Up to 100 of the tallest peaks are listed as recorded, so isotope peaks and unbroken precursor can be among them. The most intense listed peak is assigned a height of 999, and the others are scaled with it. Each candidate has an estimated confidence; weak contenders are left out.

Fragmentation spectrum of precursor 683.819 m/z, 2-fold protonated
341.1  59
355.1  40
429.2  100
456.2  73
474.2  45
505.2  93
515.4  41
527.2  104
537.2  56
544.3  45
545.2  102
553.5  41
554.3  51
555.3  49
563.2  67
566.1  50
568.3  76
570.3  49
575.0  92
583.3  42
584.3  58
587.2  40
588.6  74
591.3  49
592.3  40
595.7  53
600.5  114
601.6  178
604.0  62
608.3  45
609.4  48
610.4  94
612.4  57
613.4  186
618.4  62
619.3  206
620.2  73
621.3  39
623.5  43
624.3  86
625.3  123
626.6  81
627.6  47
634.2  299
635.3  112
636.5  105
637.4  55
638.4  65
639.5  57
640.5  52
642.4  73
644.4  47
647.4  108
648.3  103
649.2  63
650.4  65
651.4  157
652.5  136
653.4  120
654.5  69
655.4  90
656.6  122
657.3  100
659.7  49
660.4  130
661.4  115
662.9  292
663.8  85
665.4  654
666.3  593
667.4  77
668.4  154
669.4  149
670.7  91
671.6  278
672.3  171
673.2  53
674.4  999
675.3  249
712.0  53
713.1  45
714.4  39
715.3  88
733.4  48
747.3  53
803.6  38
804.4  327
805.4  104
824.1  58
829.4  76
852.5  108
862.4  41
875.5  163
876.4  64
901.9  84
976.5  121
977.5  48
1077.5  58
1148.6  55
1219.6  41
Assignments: y4 (505.2), y5 +E (634.2), y6 +L (747.3), y7 +G (804.4), y8 +A (875.5), y9 +T (976.5), y10 +T (1077.5), y11 +A (1148.6), y11²⁺ (575.0), b6 (563.2), b8 +GL (733.4), b9 +E (862.4), b5-H2O (474.2), b6-H2O (545.2), b8-H2O (715.3), precursor-H2O²⁺ (674.4), y5+i (635.3), y7+i (805.4), y8+i (876.4), y9+i (977.5)
Top candidate: SMATTAGLEESNR
Confidence: 0.99
Mods: none; Explained intensity: 27%; Protein match: NUA/TPR/MLP1-2-like domain-containing protein (CHLRE_11g468356v5, A0A2K3D847); Residues: 479-491; Taxon: Chlamydomonas reinhardtii; Precursor neutral mass: 1365.623 Da; Stretches of unproven order: S1-M2, E10-R13

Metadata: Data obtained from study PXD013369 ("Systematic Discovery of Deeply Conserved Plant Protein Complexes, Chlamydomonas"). The sample under study is from Chlamydomonas reinhardtii. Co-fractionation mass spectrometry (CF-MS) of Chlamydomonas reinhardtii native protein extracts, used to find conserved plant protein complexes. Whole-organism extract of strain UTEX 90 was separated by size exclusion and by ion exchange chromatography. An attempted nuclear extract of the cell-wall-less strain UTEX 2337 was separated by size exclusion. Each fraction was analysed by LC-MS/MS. The proteins underwent trypsin digestion. Fragmentation | CID. The fragment scans are low resolution (about ±0.5 m/z).